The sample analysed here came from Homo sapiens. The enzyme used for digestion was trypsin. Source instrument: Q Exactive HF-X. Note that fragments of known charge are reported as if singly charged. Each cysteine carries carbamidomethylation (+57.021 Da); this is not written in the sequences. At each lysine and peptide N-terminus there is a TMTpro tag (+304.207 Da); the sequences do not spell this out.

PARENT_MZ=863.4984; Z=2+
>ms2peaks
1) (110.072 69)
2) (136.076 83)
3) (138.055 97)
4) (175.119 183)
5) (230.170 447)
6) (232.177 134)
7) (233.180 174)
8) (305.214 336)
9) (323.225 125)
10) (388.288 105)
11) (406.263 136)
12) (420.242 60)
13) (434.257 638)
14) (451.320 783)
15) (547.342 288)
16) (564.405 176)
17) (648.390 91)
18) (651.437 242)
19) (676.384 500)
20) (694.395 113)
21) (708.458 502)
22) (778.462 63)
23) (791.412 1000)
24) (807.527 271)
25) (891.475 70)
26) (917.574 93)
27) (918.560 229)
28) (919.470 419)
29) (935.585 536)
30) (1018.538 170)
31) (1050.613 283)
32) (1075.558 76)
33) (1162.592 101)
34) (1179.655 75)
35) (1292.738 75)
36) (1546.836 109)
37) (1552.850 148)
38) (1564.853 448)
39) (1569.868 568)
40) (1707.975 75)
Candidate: ELEN(deam)QVGSLK (near certain)
Modifications: deamidation on N4 | Chemical formula: C63[13C]14H130N14[15N]4O25 | Precursor mass error: +1.0 ppm | Explained intensity: 70% | Backbone bonds with an ion: 9 of 9 | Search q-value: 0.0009 | From protein: Sarcolemmal membrane-associated protein (SLMAP, Q14BN4)
Annotation:
b4: 791.41
y1: 451.32
b1: 434.26
y6: 935.59
y4: 708.46
b3: 676.38
b5: 919.47
whole tag: 305.21
b2: 547.34
y7: 1050.61
y5: 807.53
y3: 651.44
y6-NH3: 918.56
y2: 564.41
b6: 1018.54
a1: 406.26
b8: 1162.59
y6-H2O: 917.57
a3: 648.39
b7: 1075.56
y8: 1179.66
y9: 1292.74
a5: 891.48